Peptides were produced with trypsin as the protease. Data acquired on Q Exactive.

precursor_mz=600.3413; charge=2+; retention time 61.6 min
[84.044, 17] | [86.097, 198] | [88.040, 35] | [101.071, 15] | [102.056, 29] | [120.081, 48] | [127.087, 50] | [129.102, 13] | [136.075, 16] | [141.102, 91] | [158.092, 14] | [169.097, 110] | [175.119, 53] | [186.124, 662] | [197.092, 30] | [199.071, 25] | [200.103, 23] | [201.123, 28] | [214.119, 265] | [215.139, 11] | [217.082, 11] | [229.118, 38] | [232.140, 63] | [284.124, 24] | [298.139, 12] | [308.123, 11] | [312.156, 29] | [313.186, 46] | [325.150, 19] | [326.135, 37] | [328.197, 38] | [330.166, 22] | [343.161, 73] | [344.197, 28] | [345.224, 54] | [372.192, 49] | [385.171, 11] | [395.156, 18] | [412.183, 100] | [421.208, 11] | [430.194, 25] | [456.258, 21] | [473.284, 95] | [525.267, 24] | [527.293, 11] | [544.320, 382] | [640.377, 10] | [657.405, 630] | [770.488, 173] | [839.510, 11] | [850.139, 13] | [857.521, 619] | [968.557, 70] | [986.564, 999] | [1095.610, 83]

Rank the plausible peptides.
NVESIIAQLGR (confident, 99%)

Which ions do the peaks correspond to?
175.119 -> y1; 232.140 -> y2; 345.224 -> y3; 473.284 -> y4; 544.320 -> y5; 657.405 -> y6; 770.488 -> y7; 857.521 -> y8; 986.564 -> y9; 214.119 -> b2; 343.161 -> b3; 430.194 -> b4; 158.092 -> y1-NH3; 328.197 -> y3-NH3; 456.258 -> y4-NH3; 527.293 -> y5-NH3; 640.377 -> y6-NH3; 839.510 -> y8-H2O; 197.092 -> b2-NH3; 325.150 -> b3-H2O; 326.135 -> b3-NH3; 412.183 -> b4-H2O; 525.267 -> b5-H2O; 186.124 -> a2; 199.071 -> int(ES-H2O); 200.103 -> int(AQ); 201.123 -> int(SI); 217.082 -> int(ES); 229.118 -> int(VE); 312.156 -> int(ESI-H2O); 313.186 -> int(IAQ); 330.166 -> int(ESI); 84.044 -> imm. E-H2O; 86.097 -> imm. L/I; 101.071 -> imm. Q; 102.056 -> imm. E

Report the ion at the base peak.
m/z 986.564 is y9: the last 9 residues (ESIIAQLGR), charge 1+.

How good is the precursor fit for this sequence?
From the calculated m/z, 600.3408, an error of +0.9 ppm follows.

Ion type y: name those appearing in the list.
y1, y2, y3, y4, y5, y6, y7, y8 and y9.